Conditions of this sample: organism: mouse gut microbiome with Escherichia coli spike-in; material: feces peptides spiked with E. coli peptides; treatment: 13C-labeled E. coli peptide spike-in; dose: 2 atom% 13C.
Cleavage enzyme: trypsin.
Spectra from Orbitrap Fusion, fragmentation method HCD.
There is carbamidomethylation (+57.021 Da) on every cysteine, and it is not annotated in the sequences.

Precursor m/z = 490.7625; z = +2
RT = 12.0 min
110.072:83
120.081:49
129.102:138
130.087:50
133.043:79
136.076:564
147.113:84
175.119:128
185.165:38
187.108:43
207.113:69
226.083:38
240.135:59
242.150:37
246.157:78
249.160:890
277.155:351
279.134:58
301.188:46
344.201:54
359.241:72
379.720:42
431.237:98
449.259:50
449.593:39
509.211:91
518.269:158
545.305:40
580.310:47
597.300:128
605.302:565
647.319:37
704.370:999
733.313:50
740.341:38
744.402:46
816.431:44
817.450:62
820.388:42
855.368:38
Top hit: YIVSSGGAAR
Certainty: 0.99
Modified residues: none; Error: +1.8 ppm; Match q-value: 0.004; Termini: one end was not made by the enzyme
Peak annotations:
136.08	imm. Y
175.12	y(1)
187.11	internal-VS
246.16	y(2)
249.16	a(2)
277.16	b(2)
431.24	y(5)
518.27	y(6)
605.30	y(7)
704.37	y(8)
817.45	y(9)